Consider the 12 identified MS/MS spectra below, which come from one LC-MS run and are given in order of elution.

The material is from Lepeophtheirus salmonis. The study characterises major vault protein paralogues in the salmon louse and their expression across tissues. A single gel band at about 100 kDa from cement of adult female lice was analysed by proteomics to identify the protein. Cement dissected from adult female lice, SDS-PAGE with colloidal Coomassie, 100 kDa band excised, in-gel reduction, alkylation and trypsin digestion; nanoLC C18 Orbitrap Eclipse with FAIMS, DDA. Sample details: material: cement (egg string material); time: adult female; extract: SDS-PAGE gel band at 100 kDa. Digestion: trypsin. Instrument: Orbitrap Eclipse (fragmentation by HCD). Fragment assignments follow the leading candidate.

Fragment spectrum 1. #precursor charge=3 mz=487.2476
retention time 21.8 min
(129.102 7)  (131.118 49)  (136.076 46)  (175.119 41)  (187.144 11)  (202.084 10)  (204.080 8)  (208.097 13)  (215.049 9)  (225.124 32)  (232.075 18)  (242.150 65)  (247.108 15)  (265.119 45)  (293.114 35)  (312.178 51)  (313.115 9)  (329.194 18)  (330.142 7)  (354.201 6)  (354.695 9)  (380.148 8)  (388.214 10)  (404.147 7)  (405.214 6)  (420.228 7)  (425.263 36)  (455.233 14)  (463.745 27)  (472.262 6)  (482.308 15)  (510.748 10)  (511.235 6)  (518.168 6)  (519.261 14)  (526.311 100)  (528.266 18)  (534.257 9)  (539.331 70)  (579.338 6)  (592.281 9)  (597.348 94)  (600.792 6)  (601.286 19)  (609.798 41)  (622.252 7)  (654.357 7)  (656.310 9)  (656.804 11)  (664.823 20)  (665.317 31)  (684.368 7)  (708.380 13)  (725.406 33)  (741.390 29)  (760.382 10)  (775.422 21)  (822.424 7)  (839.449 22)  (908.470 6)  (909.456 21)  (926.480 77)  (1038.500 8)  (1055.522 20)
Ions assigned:
m/z 175.119: y1 +R
m/z 312.178: y2 +H
m/z 425.263: y3 +I
m/z 526.311: y4 +T
m/z 597.348: y5 +A
m/z 725.406: y6 +Q
m/z 839.449: y7 +N
m/z 420.228: y7++
m/z 926.480: y8 +S
m/z 463.745: y8++
m/z 1055.522: y9 +E
m/z 528.266: y9++
m/z 609.798: y10++ +Y
m/z 242.150: b2 +LQ
m/z 405.214: b3 +Y
m/z 534.257: b4 +E
m/z 579.338: y5-H2O
m/z 708.380: y6-NH3
m/z 354.201: y6-H2O++
m/z 354.695: y6-NH3++
m/z 822.424: y7-NH3
m/z 908.470: y8-H2O
m/z 909.456: y8-NH3
m/z 455.233: y8-NH3++
m/z 1038.500: y9-NH3
m/z 519.261: y9-H2O++
m/z 600.792: y10-H2O++
m/z 601.286: y10-NH3++
m/z 664.823: y11-H2O++
m/z 665.317: y11-NH3++
m/z 225.124: b2-NH3
m/z 202.084: internal SN
m/z 265.119: internal YE-CO
m/z 293.114: internal YE
m/z 330.142: internal SNQ
m/z 380.148: internal YES
m/z 136.076: Y immonium
Matches:
#1 LQYESNQATIHR: 0.99
Molecular formula: C62H98N20O21 | Order not fixed by the main ion series: L1-Q2

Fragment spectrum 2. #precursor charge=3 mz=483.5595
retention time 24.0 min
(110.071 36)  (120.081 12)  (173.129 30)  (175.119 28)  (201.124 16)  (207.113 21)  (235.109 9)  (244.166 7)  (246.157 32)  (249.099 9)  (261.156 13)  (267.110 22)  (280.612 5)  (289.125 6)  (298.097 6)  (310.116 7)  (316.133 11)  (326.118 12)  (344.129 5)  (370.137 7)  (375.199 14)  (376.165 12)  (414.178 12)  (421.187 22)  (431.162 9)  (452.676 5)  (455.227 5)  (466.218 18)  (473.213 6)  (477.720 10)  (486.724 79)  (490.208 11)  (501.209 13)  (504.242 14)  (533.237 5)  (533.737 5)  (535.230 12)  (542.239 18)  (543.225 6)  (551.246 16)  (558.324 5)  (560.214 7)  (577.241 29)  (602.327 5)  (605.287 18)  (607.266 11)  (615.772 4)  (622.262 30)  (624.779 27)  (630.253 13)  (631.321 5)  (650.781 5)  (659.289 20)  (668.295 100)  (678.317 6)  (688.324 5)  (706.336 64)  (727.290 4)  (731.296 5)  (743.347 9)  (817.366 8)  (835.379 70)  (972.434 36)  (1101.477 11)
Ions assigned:
m/z 175.119: y1 +R
m/z 246.157: y2 +A
m/z 375.199: y3 +E
m/z 504.242: y4 +E
m/z 605.287: y5 +T
m/z 706.336: y6 +T
m/z 835.379: y7 +E
m/z 972.434: y8 +H
m/z 486.724: y8++
m/z 1101.477: y9 +E
m/z 551.246: y9++
m/z 624.779: y10++ +F
m/z 668.295: y11++ +S
m/z 201.124: b2 +LS
m/z 688.324: y6-H2O
m/z 817.366: y7-H2O
m/z 477.720: y8-H2O++
m/z 542.239: y9-H2O++
m/z 615.772: y10-H2O++
m/z 659.289: y11-H2O++
m/z 173.129: a2
m/z 207.113: internal SF-CO
m/z 235.109: internal SF
m/z 249.099: internal EH-H2O
m/z 267.110: internal EH
m/z 414.178: internal FEH
m/z 501.209: internal SFEH
m/z 110.071: H immonium
m/z 120.081: F immonium
Matches:
#1 LSFEHETTEEAR: 0.99
Molecular formula: C61H93N17O24 | Order not fixed by the main ion series: none

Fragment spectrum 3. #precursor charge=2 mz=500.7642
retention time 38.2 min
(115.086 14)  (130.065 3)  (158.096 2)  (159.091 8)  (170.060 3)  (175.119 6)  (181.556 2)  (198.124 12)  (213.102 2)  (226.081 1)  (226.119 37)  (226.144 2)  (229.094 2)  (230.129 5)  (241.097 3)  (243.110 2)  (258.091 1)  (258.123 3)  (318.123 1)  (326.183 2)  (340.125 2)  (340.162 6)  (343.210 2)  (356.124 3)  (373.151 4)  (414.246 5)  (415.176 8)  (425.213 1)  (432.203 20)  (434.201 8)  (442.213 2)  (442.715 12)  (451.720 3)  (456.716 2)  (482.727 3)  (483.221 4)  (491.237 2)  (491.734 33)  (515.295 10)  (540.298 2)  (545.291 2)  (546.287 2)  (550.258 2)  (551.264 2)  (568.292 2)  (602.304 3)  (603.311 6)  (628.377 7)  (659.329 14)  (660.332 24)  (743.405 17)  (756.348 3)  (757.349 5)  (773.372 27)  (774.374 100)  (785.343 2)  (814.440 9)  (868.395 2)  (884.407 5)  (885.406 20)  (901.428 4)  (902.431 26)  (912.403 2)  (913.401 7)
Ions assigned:
m/z 175.119: y1 +R
m/z 343.210: y3 +PA
m/z 414.246: y4 +A
m/z 515.295: y5 +T
m/z 628.377: y6 +L
m/z 743.405: y7 +D
m/z 814.440: y8 +A
m/z 258.123: b2 +WA
m/z 373.151: b3 +D
m/z 326.183: y3-NH3
m/z 230.129: a2
m/z 159.091: W immonium
Matches:
#1 WADLTAPAR: 0.90
Molecular formula: C45H69N13O13 | Order not fixed by the main ion series: P7-A8

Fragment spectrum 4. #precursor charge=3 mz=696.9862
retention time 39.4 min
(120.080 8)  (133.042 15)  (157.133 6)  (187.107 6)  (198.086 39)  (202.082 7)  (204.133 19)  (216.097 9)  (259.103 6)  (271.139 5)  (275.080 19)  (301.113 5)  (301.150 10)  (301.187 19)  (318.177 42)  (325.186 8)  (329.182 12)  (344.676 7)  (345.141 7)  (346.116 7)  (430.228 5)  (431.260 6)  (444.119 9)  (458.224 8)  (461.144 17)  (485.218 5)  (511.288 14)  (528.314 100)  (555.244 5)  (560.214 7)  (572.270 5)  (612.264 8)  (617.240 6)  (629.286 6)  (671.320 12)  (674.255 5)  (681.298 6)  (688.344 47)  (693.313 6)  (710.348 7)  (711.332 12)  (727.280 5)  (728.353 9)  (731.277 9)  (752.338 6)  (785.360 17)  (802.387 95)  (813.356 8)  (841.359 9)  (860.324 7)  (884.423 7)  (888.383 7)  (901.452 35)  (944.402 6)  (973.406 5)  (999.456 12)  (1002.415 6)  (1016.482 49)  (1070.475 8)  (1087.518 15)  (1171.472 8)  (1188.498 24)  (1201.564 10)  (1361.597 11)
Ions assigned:
m/z 204.133: y2 +GK
m/z 318.177: y3 +N
m/z 431.260: y4 +I
m/z 528.314: y5 +P
m/z 688.344: y6 +C(+57.02)
m/z 344.676: y6++
m/z 802.387: y7 +N
m/z 901.452: y8 +V
m/z 1016.482: y9 +D
m/z 1087.518: y10 +A
m/z 1201.564: y11 +N
m/z 1361.597: y12 +C(+57.02)
m/z 681.298: y12++
m/z 216.097: b3 +GSA
m/z 329.182: b4 +I
m/z 458.224: b5 +E
m/z 572.270: b6 +N
m/z 629.286: b7 +G
m/z 728.353: b8 +V
m/z 888.383: b9 +C(+57.02)
m/z 1188.498: b12 +NAD
m/z 187.107: y2-NH3
m/z 301.150: y3-NH3
m/z 511.288: y5-NH3
m/z 671.320: y6-NH3
m/z 785.360: y7-NH3
m/z 884.423: y8-NH3
m/z 999.456: y9-NH3
m/z 198.086: b3-H2O
m/z 555.244: b6-NH3
m/z 612.264: b7-NH3
m/z 710.348: b8-H2O
m/z 711.332: b8-NH3
m/z 1171.472: b12-NH3
m/z 301.187: a4
m/z 430.228: a5
m/z 271.139: internal NGV
m/z 275.080: internal C(+57.02)N
m/z 301.113: internal ENG
m/z 325.186: internal PIN
m/z 346.116: internal C(+57.02)NA
m/z 461.144: internal C(+57.02)NAD
m/z 485.218: internal NC(+57.02)PI
m/z 133.042: C(cam) immonium
Matches:
#1 GSAIENGVC(+57.02)NADVNC(+57.02)PINGK: 0.99
Molecular formula: C83H137N27O32S2 | Order not fixed by the main ion series: G1-A3, G19-K20

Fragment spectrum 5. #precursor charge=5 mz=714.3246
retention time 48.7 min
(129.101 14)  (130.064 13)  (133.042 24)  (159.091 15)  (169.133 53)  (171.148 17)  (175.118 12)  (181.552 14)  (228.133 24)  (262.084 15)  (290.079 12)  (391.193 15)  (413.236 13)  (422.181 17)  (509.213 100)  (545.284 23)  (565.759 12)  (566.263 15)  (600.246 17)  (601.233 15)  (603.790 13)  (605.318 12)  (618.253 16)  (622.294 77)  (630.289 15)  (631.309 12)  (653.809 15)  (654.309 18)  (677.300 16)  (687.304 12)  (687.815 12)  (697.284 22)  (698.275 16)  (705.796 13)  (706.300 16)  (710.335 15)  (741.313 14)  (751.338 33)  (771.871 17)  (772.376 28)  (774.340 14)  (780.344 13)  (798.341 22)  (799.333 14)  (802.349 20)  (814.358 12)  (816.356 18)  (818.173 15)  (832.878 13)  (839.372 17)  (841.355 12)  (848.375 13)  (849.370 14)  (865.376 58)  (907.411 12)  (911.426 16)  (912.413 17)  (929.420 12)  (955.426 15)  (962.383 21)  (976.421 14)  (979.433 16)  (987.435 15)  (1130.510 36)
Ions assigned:
m/z 175.118: y1 +R
m/z 422.181: y3 +C(+57.02)S
m/z 509.213: y4 +S
m/z 622.294: y5 +L
m/z 751.338: y6 +E
m/z 865.376: y7 +N
m/z 814.358: y20+++
m/z 228.133: b2 +LN
m/z 618.253: b5 +TC(+57.02)E
m/z 816.356: b7 +PT
m/z 976.421: y8-NH3
m/z 780.344: y13-NH3++
m/z 600.246: b5-H2O
m/z 601.233: b5-NH3
m/z 697.284: b6-H2O
m/z 698.275: b6-NH3
m/z 798.341: b7-H2O
m/z 799.333: b7-NH3
m/z 911.426: b8-H2O
m/z 912.413: b8-NH3
m/z 839.372: b15-NH3++
m/z 907.411: b16-H2O++
m/z 987.435: b17-H2O++
m/z 262.084: internal TC(+57.02)
m/z 290.079: internal C(+57.02)E
m/z 413.236: internal PTLT
m/z 133.042: C(cam) immonium
Matches:
#1 LNTC(+57.02)EPTLTPEGHPFHC(+57.02)PVVC(+57.02)QQNELSC(+57.02)SR: 0.90
Molecular formula: C148H231N45O50S4 | Order not fixed by the main ion series: L1-N2, T3-E5, P6-T7, L8-P10, E11-Q23, C28-S29

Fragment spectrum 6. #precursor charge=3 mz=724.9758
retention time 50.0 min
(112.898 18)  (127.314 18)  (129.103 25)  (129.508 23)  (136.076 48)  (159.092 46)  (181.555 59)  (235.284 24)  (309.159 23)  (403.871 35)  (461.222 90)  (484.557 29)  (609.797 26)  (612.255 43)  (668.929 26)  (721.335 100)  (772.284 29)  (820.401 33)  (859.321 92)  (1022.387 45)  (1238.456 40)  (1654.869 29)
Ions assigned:
m/z 612.255: y5
m/z 772.284: y6 +C(+57.02)
m/z 859.321: y7 +S
m/z 1022.387: y8 +Y
m/z 1238.456: y10 +SE
m/z 461.222: b3-NH3
m/z 136.076: Y immonium
m/z 159.092: W immonium
Matches:
#1 YKWDTLQSEYSC(+57.02)C(+57.02)GGYR: 0.90
Molecular formula: C94H133N25O31S2 | Order not fixed by the main ion series: Y1-Q7, S8-E9, C13-R17

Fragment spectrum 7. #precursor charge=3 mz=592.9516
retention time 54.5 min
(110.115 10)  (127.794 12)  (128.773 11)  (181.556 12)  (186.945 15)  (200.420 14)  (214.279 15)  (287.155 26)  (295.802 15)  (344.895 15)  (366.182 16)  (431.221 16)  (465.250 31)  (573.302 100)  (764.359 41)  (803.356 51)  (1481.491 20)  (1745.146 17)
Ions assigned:
m/z 573.302: y5
m/z 287.155: y5++
m/z 803.356: y7 +DD
m/z 366.182: b3 +DLH
m/z 465.250: b4 +V
m/z 764.359: b7 +PSD
Matches:
#1 DLHVPSDPIDDPVSDR: 0.90
Molecular formula: C75H117N21O29 | Order not fixed by the main ion series: D1-H3, P5-D7, P8-I9, P12-R16

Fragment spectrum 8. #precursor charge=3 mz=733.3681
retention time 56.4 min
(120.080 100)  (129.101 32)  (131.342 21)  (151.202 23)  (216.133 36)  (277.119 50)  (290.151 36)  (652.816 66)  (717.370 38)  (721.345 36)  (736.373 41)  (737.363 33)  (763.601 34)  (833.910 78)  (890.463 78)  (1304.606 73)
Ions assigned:
m/z 736.373: y7
m/z 1304.606: y13
m/z 652.816: y13++
m/z 833.910: y16++ +FSK
m/z 890.463: y17++ +L
m/z 290.151: b3 +AAF
m/z 216.133: internal SK
m/z 277.119: internal FE
m/z 120.080: F immonium
Matches:
#1 AAFELFSKPGSPTEGQVYGGR: 0.90
Molecular formula: C99H148N26O31 | Order not fixed by the main ion series: A1-F3, F6-K8, P9-E14, G15-R21

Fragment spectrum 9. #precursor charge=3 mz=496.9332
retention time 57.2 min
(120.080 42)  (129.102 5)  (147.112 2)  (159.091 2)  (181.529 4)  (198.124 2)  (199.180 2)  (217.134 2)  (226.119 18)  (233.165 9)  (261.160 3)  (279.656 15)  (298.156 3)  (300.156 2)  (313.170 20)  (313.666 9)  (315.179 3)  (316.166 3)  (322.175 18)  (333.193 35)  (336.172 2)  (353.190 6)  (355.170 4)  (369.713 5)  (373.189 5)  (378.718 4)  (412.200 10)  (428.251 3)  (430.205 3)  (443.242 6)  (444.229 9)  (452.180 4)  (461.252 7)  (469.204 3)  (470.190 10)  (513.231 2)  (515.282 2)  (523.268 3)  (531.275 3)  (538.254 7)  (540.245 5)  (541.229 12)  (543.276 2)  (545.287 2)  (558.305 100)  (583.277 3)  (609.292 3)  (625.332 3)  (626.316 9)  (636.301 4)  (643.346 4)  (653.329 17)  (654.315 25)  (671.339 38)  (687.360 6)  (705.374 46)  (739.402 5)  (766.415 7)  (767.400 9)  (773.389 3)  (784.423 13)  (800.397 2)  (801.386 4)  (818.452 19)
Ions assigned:
m/z 147.112: y1 +K
m/z 333.193: y2 +W
m/z 461.252: y3 +Q
m/z 558.305: y4 +P
m/z 279.656: y4++
m/z 705.374: y5 +F
m/z 353.190: y5++
m/z 818.452: y6 +I
m/z 671.339: b6
m/z 336.172: b6++
m/z 784.423: b7 +I
m/z 129.102: y1-H2O
m/z 316.166: y2-NH3
m/z 443.242: y3-H2O
m/z 444.229: y3-NH3
m/z 469.204: b4-H2O
m/z 470.190: b4-NH3
m/z 540.245: b5-H2O
m/z 541.229: b5-NH3
m/z 653.329: b6-H2O
m/z 654.315: b6-NH3
m/z 766.415: b7-H2O
m/z 767.400: b7-NH3
m/z 643.346: a6
m/z 198.124: internal PQ-CO
m/z 226.119: internal PQ
m/z 233.165: internal IF-CO
m/z 261.160: internal IF
m/z 300.156: internal DAI
m/z 373.189: internal FPQ
m/z 412.200: internal PQW
m/z 428.251: internal KDAI
m/z 120.080: F immonium
m/z 159.091: W immonium
Matches:
#1 QDKDAIIFPQWK: 0.99
Molecular formula: C70H105N17O19 | Order not fixed by the main ion series: Q1-I6

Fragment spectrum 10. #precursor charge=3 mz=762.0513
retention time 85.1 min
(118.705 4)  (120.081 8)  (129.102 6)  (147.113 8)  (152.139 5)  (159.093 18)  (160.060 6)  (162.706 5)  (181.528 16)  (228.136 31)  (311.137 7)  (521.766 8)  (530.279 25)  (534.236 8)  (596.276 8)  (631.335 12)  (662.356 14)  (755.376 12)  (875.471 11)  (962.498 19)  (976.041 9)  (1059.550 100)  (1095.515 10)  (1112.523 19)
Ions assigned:
m/z 147.113: y1 +K
m/z 662.356: y5
m/z 875.471: y7 +NV
m/z 962.498: y8 +S
m/z 1059.550: y9 +P
m/z 530.279: y9++
m/z 228.136: b2 +VQ
m/z 755.376: b7
m/z 1112.523: b10 +WGN
m/z 129.102: y1-H2O
m/z 521.766: y9-NH3++
m/z 159.093: W immonium
Matches:
#1 VQIQNGDWGNLPSNVSEWIK: 0.90
Molecular formula: C102H154N28O32 | Order not fixed by the main ion series: V1-Q2, I3-D7, W8-N10, N14-V15, S16-I19

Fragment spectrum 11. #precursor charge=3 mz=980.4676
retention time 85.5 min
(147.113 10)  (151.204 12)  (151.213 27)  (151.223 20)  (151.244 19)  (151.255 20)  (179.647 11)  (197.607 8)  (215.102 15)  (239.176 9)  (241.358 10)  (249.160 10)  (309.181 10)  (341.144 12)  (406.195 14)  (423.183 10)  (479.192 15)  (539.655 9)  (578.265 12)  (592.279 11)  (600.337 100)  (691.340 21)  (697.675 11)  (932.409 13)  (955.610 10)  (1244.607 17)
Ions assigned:
m/z 147.113: y1 +K
m/z 600.337: y5
m/z 1244.607: y11
m/z 406.195: b3 +IYE
m/z 592.279: b4 +W
m/z 691.340: b5 +V
m/z 249.160: a2
m/z 215.102: internal VD
m/z 341.144: internal PEN
m/z 479.192: internal YEW
m/z 578.265: internal YEWV
Matches:
#1 IYEWVPESYNVDSIADDETIPENIK: 0.90
Molecular formula: C132H195N29O47 | Order not fixed by the main ion series: I1-E3, P6-I14, A15-I20, P21-I24

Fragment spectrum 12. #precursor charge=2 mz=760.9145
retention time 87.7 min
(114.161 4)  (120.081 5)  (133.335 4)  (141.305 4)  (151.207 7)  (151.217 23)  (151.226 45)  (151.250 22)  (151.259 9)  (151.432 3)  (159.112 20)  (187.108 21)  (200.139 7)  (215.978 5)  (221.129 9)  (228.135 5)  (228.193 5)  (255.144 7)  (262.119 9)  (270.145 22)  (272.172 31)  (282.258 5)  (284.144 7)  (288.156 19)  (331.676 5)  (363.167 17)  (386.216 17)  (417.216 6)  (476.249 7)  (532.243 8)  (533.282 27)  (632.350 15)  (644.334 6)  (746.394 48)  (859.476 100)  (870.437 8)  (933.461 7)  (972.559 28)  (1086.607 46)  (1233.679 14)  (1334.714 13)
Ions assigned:
m/z 272.172: y2 +PR
m/z 386.216: y3 +N
m/z 533.282: y4 +F
m/z 632.350: y5 +V
m/z 746.394: y6 +N
m/z 859.476: y7 +L
m/z 972.559: y8 +I
m/z 1086.607: y9 +N
m/z 1233.679: y10 +F
m/z 1334.714: y11 +T
m/z 187.108: b2 +SV
m/z 288.156: b3 +T
m/z 255.144: y2-NH3
m/z 270.145: b3-H2O
m/z 417.216: b4-H2O
m/z 532.243: b5-NH3
m/z 644.334: b6-H2O
m/z 159.112: a2
m/z 200.139: internal NI-CO
m/z 228.135: internal NI
m/z 262.119: internal FN
m/z 363.167: internal TFN
m/z 476.249: internal TFNI
m/z 120.081: F immonium
Matches:
#1 SVTFNILNVFNPR: 0.99
Molecular formula: C70H109N19O19 | Order not fixed by the main ion series: S1-V2, P12-R13